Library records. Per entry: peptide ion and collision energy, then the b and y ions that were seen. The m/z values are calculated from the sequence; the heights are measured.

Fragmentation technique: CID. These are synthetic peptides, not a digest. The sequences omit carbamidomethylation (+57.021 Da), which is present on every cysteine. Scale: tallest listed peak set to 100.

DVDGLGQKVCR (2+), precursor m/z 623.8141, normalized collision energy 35
• (175.119,1) y1
• (215.103,4) b2
• (330.130,2) b3
• (335.150,12) y2
• (345.689,1) y5 2+
• (374.200,7) y6 2+
• (387.151,7) b4
• (407.209,1) b8 2+
• (430.742,5) y7 2+
• (434.218,18) y3
• (456.743,1) b9 2+
• (459.253,100) y8 2+
• (500.235,5) b5
• (516.766,48) y9 2+
• (557.257,5) b6
• (562.313,19) y4
• (566.301,44) y10 2+
• (685.315,2) b7
• (690.372,11) y5
• (747.393,70) y6
• (813.410,1) b8
• (860.477,5) y7
• (912.479,6) b9
• (917.499,10) y8
• (1032.526,11) y9
• (1072.509,3) b10

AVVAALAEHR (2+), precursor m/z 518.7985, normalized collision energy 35
• (171.113,10) b2
• (175.119,4) y1
• (270.181,16) b3
• (312.178,21) y2
• (313.174,21) y5 2+
• (341.218,12) b4
• (348.693,8) y6 2+
• (384.212,31) y7 2+
• (412.255,19) b5
• (431.743,1) b9 2+
• (433.746,100) y8 2+
• (441.220,25) y3
• (483.280,8) y9 2+
• (512.258,30) y4
• (525.340,4) b6
• (596.377,8) b7
• (625.342,48) y5
• (696.379,48) y6
• (725.419,5) b8
• (767.416,48) y7
• (862.478,7) b9
• (866.484,22) y8
• (965.553,1) y9

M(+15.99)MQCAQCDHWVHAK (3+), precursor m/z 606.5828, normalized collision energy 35
• (218.150,2) y2
• (279.083,12) b2
• (355.209,3) y3
• (389.211,6) y6 2+
• (407.142,4) b3
• (454.277,3) y4
• (526.740,9) y8 2+
• (567.172,5) b4
• (590.769,10) y9 2+
• (626.288,17) y10 2+
• (638.209,2) b5
• (640.357,5) y5
• (682.736,2) b10 2+
• (706.303,42) y11 2+
• (732.270,1) b11 2+
• (766.268,2) b6
• (770.333,100) y12 2+
• (777.415,4) y6
• (800.799,13) b12 2+
• (835.853,5) y13 2+
• (836.318,14) b13 2+
• (892.442,1) y7
• (926.299,1) b7
• (1041.326,2) b8
• (1052.473,1) y8
• (1178.385,1) b9
• (1180.532,1) y9
• (1251.569,1) y10
• (1411.599,1) y11
• (1463.532,1) b11

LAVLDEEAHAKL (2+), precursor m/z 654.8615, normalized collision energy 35
• (185.128,3) b2
• (260.197,10) y2
• (284.197,23) b3
• (331.234,13) y3
• (397.281,5) b4
• (399.211,5) y7 2+
• (468.293,12) y4
• (512.308,10) b5
• (513.267,14) y9 2+
• (525.267,13) b10 2+
• (539.330,17) y5
• (562.801,42) y10 2+
• (589.314,100) b11 2+
• (598.320,51) y11 2+
• (641.350,8) b6
• (668.373,9) y6
• (770.393,5) b7
• (797.415,19) y7
• (841.430,6) b8
• (912.442,36) y8
• (978.489,16) b9
• (1025.526,34) y9
• (1049.526,29) b10
• (1124.595,12) y10
• (1177.621,3) b11
• (1195.632,1) y11

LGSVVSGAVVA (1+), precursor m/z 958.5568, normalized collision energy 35
• (288.192,1) y3
• (359.229,1) y4
• (416.250,1) y5
• (456.282,2) b5
• (503.282,3) y6
• (543.314,1) b6
• (600.335,3) b7
• (602.351,4) y7
• (671.372,11) b8
• (701.419,4) y8
• (770.441,44) b9
• (788.451,1) y9
• (845.473,1) y10
• (869.509,100) b10

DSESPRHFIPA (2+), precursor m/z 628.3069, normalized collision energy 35
• (187.108,16) y2
• (203.066,1) b2
• (300.192,2) y3
• (332.109,1) b3
• (405.180,1) b7 2+
• (419.141,1) b4
• (419.240,1) y7 2+
• (447.260,1) y4
• (462.756,2) y8 2+
• (478.715,14) b8 2+
• (516.194,1) b5
• (527.277,2) y9 2+
• (535.257,40) b9 2+
• (570.793,7) y10 2+
• (583.783,6) b10 2+
• (584.319,2) y5
• (672.295,1) b6
• (740.420,1) y6
• (809.354,2) b7
• (837.473,4) y7
• (924.505,2) y8
• (956.422,7) b8
• (1053.548,1) y9
• (1069.506,100) b9
• (1166.559,1) b10